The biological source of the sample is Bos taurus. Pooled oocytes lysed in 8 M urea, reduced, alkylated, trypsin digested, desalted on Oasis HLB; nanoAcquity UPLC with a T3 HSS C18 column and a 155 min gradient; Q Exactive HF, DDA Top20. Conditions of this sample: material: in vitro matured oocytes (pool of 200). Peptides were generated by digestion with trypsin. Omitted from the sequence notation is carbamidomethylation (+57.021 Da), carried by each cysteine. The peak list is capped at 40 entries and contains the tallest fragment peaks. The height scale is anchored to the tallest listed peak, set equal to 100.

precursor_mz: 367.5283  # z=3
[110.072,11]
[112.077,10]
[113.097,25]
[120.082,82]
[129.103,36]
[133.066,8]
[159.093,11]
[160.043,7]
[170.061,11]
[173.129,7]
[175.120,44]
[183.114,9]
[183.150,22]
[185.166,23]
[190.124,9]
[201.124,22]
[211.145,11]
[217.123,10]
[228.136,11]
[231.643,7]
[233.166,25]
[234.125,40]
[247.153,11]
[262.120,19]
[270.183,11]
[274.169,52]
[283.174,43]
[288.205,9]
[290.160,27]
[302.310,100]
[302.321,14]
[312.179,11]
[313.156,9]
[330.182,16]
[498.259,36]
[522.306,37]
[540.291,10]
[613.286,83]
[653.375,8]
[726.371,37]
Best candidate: LNFIDWHR
Confidence in the match: secure
Calculated mass: 1099.5563 Da
Mass error: +6.1 ppm
Explained intensity: 33%
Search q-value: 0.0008
Protein match: Centrosomal protein POC5 (POC5, A0AAA9SS87)
Location: 181-188
Taxon: Bos taurus
Measured neutral mass: 1099.563 Da
Stretches of unproven order: L1-N2
What each peak is:
[110.072,11] immonium H
[112.077,10] unknown
[113.097,25] unknown
[120.082,82] immonium F
[129.103,36] unknown
[133.066,8] unknown
[159.093,11] immonium W
[160.043,7] unknown
[170.061,11] unknown
[173.129,7] unknown
[175.120,44] y1
[183.114,9] unknown
[183.150,22] unknown
[185.166,23] unknown
[190.124,9] unknown
[201.124,22] unknown
[211.145,11] unknown
[217.123,10] unknown
[228.136,11] b2
[231.643,7] unknown
[233.166,25] unknown
[234.125,40] unknown
[247.153,11] unknown
[262.120,19] unknown
[270.183,11] unknown
[274.169,52] unknown
[283.174,43] unknown
[288.205,9] unknown
[290.160,27] unknown
[302.310,100] unknown
[302.321,14] unknown
[312.179,11] y2
[313.156,9] unknown
[330.182,16] unknown
[498.259,36] y3
[522.306,37] unknown
[540.291,10] unknown
[613.286,83] y4
[653.375,8] unknown
[726.371,37] y5